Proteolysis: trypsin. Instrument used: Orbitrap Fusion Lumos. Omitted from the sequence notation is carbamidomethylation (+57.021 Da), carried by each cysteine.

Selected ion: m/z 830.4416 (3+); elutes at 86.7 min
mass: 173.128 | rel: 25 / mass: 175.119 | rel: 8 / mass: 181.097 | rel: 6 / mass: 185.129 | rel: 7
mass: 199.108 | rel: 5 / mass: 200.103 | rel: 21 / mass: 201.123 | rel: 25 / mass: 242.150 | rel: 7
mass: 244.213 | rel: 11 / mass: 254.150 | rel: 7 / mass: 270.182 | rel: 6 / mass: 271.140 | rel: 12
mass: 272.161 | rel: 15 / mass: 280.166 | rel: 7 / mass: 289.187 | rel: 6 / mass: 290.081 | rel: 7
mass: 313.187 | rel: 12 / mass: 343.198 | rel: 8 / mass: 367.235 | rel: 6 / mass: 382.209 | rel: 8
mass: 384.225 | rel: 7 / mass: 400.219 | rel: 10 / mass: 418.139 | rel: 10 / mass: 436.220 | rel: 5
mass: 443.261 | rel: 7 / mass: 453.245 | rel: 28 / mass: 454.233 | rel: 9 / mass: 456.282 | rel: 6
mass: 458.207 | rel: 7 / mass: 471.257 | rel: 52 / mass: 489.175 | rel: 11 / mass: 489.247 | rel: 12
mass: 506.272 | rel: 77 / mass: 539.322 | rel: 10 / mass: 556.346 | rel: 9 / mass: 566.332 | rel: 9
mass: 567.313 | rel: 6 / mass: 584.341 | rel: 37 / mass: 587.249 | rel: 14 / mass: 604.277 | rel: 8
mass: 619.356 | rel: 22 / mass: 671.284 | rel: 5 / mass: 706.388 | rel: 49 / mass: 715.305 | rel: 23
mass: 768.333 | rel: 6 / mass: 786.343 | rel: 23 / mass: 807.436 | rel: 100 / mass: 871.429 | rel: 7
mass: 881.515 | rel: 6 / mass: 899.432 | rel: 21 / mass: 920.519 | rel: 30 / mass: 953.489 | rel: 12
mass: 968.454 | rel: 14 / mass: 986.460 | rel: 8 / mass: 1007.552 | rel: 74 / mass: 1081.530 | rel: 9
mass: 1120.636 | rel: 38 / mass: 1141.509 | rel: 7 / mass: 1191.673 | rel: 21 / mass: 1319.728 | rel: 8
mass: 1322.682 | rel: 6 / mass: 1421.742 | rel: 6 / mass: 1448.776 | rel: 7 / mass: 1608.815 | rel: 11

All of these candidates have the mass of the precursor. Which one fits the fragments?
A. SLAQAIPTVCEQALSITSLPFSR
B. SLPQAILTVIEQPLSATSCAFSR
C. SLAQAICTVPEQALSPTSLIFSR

Final answer: A, SLAQAIPTVCEQALSITSLPFSR.

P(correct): 0.99
Interpreted peaks: y7 807.436; y4 506.272; y9 1007.552; b5 471.257; y6 706.388; y10 1120.636; b6 584.341; y8 920.519; b5-H2O 453.245; b2 201.123; a2 173.128; int(PTVCEQ) 715.305; y5 619.356; int(AQ) 200.103; y11 1191.673; b3 272.161; int(PTVCE) 587.249; int(AQA) 271.140; int(LAQ) 313.187; y17++ 953.489; y4-NH3 489.247; y14 1608.815; int(CEQA) 489.175; b4 400.219; int(CEQ) 418.139; b5-NH3 454.233; b6-H2O 566.332; a6 556.346; y12 1319.728; y1 175.119; b4-H2O 382.209; int(CE) 290.081; a5 443.261; b3-H2O 254.150; int(LA) 185.129; int(PTVC) 458.207; int(LAQA) 384.225; y13 1448.776; int(PT-H2O) 181.097; b6-NH3 567.313; b9 881.515; int(PT) 199.108